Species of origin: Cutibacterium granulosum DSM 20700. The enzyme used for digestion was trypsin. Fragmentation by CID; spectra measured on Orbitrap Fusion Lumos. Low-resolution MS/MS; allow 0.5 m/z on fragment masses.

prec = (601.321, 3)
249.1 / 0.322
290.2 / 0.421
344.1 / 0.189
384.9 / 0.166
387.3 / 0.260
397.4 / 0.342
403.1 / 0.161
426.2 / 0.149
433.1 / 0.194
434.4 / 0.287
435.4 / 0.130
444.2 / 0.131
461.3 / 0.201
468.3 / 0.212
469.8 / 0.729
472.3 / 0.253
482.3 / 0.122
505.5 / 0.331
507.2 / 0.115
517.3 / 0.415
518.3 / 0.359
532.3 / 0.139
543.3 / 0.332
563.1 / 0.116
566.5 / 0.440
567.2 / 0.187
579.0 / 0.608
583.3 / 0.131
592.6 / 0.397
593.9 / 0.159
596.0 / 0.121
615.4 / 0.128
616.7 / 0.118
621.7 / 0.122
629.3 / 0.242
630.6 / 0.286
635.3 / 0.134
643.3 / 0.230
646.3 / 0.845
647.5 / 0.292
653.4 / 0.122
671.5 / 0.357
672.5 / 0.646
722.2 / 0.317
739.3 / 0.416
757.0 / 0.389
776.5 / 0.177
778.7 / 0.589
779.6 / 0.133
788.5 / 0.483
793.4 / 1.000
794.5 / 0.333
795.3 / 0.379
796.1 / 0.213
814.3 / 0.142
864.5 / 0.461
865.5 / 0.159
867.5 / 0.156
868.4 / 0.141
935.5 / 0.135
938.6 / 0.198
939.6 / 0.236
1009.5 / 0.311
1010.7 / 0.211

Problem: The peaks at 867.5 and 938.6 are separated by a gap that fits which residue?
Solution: Taking the difference yields 71.1, in agreement with alanine (A), residue mass 71.0.

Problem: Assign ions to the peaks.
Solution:
| m/z | ion |
|---|---|
| 793.4 | y6 |
| 646.3 | y5 |
| 469.8 | b11^2 |
| 579.0 | b13^2 |
| 864.5 | y7 |
| 566.5 | y10^2 |
| 290.2 | y2 |
| 517.3 | y4 |
| 757.0 | b16^2 |
| 795.3 | y16^2 |
| 671.5 | b8 |
| 397.4 | y6^2 |
| 794.5 | y6 isotope |
| 543.3 | b6 |
| 505.5 | b12^2 |
| 1009.5 | b12 |
| 647.5 | y5 isotope |
| 434.4 | b10^2 |
| 630.6 | y12^2 |
| 472.3 | b5 |
| 629.3 | y5-NH3 |
| 643.3 | b14^2 |
| 468.3 | y8^2 |
| 1010.7 | b12 isotope |
| 938.6 | b11 |
| 384.9 | b9^2 |
| 403.1 | y3 |
| 865.5 | y7 isotope |
| 867.5 | b10 |
| 935.5 | y8 |
| 653.4 | b8-H2O |

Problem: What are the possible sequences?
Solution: VLASTAGAPVAAFENLDR
Confidence in the match: 99%

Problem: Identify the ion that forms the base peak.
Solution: m/z: 793.4 | Ion: y6 | Description: the last 6 residues (FENLDR), charge 1+

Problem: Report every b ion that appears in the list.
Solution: b5, b6, b8, b9, b10, b11, b12, b13, b14 and b16.

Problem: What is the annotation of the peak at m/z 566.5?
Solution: m/z 566.5 is labelled y10^2, which refers to the last 10 residues (PVAAFENLDR), charge 2+.

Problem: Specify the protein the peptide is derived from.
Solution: GMP synthase [glutamine-hydrolyzing] (guaA, U1GDI8), residues 146 to 163.